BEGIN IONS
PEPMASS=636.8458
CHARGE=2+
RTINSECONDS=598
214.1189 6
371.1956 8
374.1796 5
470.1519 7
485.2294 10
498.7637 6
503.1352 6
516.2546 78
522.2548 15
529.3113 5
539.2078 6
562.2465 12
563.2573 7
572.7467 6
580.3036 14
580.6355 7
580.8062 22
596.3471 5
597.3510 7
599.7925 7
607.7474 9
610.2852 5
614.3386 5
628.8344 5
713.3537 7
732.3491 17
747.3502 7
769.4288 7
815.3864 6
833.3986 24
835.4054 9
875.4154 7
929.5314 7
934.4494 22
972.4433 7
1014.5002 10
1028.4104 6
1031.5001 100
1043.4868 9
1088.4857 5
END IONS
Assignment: LKPTTAVNEGDK (confident)
Modified residues: none
Chemical formula: C54H93N15O20
Calculated monoisotopic mass: 1271.6721 Da
Share of listed intensity explained: 56%
Peak labels:
mz,ion
214.1189,int VN
371.1956,int PTTA
516.2546,y10 2+
562.2465,y5
580.3036,y11 2+
732.3491,y7
815.3864,y8-H2O
833.3986,y8
934.4494,y9
1031.5001,y10

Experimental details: Biological source: Adineta vaga. Recorded for this sample: material: whole animal soluble protein extract. Protein cleavage by trypsin. Instrument | timsTOF Pro.